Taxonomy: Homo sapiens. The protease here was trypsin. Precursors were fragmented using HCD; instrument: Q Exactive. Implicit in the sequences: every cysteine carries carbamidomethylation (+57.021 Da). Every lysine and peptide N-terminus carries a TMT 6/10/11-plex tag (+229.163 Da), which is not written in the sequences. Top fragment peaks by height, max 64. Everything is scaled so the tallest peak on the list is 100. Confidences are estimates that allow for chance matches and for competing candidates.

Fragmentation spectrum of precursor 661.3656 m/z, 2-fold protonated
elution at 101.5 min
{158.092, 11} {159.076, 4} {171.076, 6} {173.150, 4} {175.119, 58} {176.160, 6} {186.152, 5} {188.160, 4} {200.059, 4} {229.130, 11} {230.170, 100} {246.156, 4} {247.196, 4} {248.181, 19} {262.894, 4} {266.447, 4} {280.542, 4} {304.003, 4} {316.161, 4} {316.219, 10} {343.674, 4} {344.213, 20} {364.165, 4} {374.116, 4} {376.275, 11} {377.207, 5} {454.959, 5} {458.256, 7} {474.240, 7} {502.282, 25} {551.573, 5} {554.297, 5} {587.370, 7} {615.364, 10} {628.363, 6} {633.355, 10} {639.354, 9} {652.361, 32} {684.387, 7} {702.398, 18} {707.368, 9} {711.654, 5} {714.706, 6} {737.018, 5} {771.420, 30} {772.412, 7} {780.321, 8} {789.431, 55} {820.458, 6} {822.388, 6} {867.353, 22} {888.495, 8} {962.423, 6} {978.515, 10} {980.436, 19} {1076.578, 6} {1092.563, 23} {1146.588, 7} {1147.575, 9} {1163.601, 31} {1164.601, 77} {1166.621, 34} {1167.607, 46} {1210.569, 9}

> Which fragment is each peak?
175.119 -> y1 +R | 246.156 -> y2 +A | 707.368 -> y7 | 820.458 -> y8 +L | 978.515 -> y10 +GT | 344.213 -> b1 +N | 502.282 -> b3 +GT | 615.364 -> b4 +L | 702.398 -> b5 +S | 789.431 -> b6 +S | 888.495 -> b7 +V | 1076.578 -> b9 +TS | 158.092 -> y1-17 | 229.130 -> y2-17 | 316.161 -> y3-17 | 684.387 -> b5-18 | 771.420 -> b6-18 | 316.219 -> a1 | 587.370 -> a4 | 652.361 -> parent-18^2 | 230.170 -> cleaved tag

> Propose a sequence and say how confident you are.
NGTLSSVTSAR
Est. probability: 0.99
Competing matches: none